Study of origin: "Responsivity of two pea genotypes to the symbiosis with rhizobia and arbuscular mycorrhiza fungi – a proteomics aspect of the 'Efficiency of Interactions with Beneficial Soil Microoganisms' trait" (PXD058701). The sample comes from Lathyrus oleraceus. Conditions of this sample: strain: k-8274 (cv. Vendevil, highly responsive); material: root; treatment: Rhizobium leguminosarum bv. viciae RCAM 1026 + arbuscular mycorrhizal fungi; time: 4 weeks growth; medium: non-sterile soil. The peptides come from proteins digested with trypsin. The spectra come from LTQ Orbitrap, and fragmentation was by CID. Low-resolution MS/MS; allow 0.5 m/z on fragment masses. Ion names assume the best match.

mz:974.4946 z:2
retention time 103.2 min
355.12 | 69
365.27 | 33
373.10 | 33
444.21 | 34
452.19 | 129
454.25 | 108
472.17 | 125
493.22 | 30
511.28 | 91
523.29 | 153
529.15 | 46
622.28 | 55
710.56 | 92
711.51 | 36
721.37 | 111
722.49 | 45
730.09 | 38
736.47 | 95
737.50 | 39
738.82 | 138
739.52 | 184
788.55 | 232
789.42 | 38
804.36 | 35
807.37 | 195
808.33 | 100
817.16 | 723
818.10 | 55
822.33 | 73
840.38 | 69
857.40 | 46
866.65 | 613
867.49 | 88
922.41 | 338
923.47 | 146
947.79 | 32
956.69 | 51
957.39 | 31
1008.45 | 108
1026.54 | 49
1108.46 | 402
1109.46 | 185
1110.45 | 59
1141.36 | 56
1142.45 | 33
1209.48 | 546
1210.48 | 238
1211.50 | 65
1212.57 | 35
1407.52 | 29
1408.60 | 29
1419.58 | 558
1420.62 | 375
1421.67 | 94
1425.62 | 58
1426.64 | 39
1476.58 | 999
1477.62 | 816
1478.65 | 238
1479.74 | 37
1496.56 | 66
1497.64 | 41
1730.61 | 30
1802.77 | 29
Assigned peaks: 365.27 is y3 +FAK, 452.19 is y4 +S, 523.29 is y5 +A, 622.28 is y6 +V, 736.47 is y7 +N, 807.37 is y8 +A, 922.41 is y9 +D, 1108.46 is y10 +W, 1209.48 is y11 +T, 1419.58 is y13 +PI, 710.56 is y13^2, 1476.58 is y14 +G, 738.82 is y14^2, 788.55 is y15^2 +V, 817.16 is y16^2 +G, 866.65 is y17^2 +V, 373.10 is b4, 472.17 is b5 +V, 529.15 is b6 +G, 739.52 is b8 +PI, 840.38 is b9 +T, 1026.54 is b10 +W, 1141.36 is b11 +D, 1425.62 is b14 +ANV, 1496.56 is b15 +A, 1730.61 is b17 +SF, 355.12 is b4-18, 454.25 is b5-18, 511.28 is b6-18, 721.37 is b8-18, 822.33 is b9-18, 1008.45 is b10-18, 1407.52 is b14-18, 1408.60 is b14-17, 444.21 is a5, 722.49 is b8-18 isotope, 737.50 is y7 isotope, 808.33 is y8 isotope, 923.47 is y9 isotope, 1109.46 is y10 isotope, 1142.45 is b11 isotope, 1210.48 is y11 isotope, 1420.62 is y13 isotope, 1426.64 is b14 isotope, 1477.62 is y14 isotope, 1497.64 is b15 isotope
Proposed sequence: SEVGVGPITWDANVASFAK
Confidence in the match: 99%
Alternatives: none
Mods: none
Calculated mass: 1946.9738 Da
Share of listed intensity explained: 89%
Backbone bonds with an ion: 15 of 18
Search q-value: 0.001
Taxon: Pisum sativum
Order taken from the database: S1-E2, P7-I8, A18-K19